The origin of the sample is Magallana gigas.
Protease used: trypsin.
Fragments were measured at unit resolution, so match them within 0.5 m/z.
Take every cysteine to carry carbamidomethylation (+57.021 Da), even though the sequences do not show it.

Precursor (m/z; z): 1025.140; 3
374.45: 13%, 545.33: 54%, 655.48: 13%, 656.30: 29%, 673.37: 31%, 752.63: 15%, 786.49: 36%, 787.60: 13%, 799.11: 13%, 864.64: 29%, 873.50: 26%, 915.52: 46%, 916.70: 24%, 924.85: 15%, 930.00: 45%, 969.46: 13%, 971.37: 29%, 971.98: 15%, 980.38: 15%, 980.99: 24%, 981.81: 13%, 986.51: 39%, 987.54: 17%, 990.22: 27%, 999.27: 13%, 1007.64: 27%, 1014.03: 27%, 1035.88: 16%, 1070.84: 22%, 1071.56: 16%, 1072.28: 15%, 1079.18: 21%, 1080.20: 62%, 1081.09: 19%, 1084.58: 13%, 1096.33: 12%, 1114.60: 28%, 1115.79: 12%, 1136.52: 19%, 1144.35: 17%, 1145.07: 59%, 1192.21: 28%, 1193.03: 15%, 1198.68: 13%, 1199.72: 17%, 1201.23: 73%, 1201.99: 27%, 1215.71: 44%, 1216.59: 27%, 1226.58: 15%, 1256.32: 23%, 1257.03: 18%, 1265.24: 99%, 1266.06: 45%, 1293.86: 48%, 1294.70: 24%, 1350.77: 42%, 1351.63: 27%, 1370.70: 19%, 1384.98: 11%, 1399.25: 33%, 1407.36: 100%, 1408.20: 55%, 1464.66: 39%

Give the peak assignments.
545.33,y5
673.37,y6
786.49,y7
915.52,y8
986.51,y9
1114.60,y10
1215.71,y11
924.85,y16++
1370.70,y24++
752.63,b13++
873.50,b15++
930.00,b16++
980.38,b17++
1080.20,b19++
1201.23,b21++
1265.24,b22++
1293.86,b23++
1350.77,b24++
1407.36,b25++
1198.68,y11-NH3
1256.32,b22-H2O++
656.30,b6-H2O or y6-NH3
787.60,y7 iso1
916.70,y8 iso1
987.54,y9 iso1
1115.79,y10 iso1
1216.59,y11 iso1

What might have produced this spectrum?
SMDPENAEHDVYDELLTQAEIQGNINK, high

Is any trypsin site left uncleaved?
Missed sites: 0.

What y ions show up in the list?
y5, y6, y7, y8, y9, y10, y11, y16 and y24.

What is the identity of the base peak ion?
m/z 1407.36 is due to b25++, that is, the first 25 residues (SMDPENAEHDVYDELLTQAEIQGNI), charge 2+.

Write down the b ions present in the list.
b13, b15, b16, b17, b19, b21, b22, b23, b24 and b25.